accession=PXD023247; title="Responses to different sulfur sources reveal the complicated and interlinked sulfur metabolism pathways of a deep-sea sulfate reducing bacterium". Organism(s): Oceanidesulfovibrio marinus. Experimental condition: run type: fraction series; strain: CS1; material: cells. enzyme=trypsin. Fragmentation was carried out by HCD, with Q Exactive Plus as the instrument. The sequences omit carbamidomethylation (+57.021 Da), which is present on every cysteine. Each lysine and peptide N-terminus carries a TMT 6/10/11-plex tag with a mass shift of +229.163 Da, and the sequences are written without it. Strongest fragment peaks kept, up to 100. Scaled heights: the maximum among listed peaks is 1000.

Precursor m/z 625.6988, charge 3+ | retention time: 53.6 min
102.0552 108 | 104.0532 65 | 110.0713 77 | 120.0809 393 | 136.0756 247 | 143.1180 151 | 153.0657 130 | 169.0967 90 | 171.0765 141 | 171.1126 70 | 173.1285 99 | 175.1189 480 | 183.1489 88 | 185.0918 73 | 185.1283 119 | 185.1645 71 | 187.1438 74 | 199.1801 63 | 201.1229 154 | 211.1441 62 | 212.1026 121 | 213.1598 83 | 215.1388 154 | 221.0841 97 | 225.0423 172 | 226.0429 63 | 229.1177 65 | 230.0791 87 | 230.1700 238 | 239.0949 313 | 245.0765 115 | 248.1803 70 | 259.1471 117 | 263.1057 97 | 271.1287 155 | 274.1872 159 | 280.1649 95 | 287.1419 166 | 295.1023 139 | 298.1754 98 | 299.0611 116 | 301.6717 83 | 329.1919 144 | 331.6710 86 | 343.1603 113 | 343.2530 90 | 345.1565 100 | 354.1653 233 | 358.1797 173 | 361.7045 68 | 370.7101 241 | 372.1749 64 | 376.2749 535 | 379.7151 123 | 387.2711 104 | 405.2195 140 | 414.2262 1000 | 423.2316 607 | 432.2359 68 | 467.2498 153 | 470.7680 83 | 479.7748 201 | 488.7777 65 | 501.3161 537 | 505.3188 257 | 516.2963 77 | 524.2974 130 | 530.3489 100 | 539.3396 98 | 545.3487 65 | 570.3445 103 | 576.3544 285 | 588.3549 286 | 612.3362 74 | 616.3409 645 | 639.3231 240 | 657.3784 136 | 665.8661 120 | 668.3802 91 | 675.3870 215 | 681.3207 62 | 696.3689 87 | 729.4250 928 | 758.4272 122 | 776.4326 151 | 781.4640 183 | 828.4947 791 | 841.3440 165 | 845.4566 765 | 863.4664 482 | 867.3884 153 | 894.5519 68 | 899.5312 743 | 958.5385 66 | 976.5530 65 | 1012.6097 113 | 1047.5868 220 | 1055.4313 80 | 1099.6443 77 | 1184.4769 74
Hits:
  ISASSTSLAVLN(deam)NLVR (moderate)
  ISASSTSLAVLNN(deam)LVR (very low)
The fragments leave the site open.
From protein: glutamate synthase (NADPH) (DQK91_01380, A0A6P1ZLD3)
Taxon: Oceanidesulfovibrio marinus
Precursor neutral mass: 1874.075 Da
Annotation (best match): 175.1189 (y1+) | 230.1700 (whole tag) | 274.1872 (y2+) | 343.1603 (LN(deam)N internal) | 343.2530 (b1+) | 387.2711 (y3+) | 570.3445 (b4-H2O+) | 588.3549 (b4+) | 616.3409 (y5+) | 657.3784 (b5-H2O+) | 675.3870 (b5+) | 729.4250 (y6+) | 758.4272 (b6-H2O+) | 776.4326 (b6+) | 828.4947 (y7+) | 845.4566 (b7-H2O+) | 863.4664 (b7+) | 899.5312 (y8+) | 958.5385 (b8-H2O+) | 976.5530 (b8+) | 1012.6097 (y9+) | 1047.5868 (b9+) | 1099.6443 (y10+)